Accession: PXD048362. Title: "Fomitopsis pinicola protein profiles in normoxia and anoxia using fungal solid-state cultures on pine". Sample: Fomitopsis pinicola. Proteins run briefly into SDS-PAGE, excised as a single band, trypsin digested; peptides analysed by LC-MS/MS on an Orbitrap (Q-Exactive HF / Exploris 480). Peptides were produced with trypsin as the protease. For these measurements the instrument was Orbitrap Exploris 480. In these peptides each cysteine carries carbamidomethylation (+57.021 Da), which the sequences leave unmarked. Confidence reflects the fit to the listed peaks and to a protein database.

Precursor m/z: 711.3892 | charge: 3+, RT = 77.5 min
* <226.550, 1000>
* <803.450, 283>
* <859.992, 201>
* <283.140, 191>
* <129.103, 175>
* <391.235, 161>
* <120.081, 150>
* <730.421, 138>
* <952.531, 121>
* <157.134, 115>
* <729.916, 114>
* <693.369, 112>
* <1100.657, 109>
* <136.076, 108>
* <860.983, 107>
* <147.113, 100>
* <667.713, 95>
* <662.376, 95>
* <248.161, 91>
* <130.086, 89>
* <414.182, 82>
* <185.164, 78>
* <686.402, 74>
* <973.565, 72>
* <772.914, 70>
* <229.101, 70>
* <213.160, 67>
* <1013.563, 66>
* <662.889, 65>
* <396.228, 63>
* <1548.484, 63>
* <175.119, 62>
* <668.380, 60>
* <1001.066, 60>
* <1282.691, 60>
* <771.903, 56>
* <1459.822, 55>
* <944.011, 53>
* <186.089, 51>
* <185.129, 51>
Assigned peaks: {"immonium F": 120.081, "y1-H2O+": 129.103, "y1-NH3+": 130.086, "y1+": 147.113, "b2+": 229.101, "y2+": 248.161, "int(PGQ)": 283.140, "b4+": 414.182, "y20+++": 667.713, "y14++": 686.402, "y15++": 729.916, "y15++ isotope": 730.421, "y16++": 803.450, "y17++": 859.992, "y19-NH3++": 944.011, "y19++": 952.531, "y20++": 1001.066, "y11+": 1100.657}
First choice: MPGQLFSGTLGLLRPSSAATK [90%]
Modified residues: none | Elemental formula: C94H158N26O28S | Cleavages seen: 9 of 20 | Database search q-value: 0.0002 | Residues the ladder does not order: G3-Q4, G8-L10, G11-A19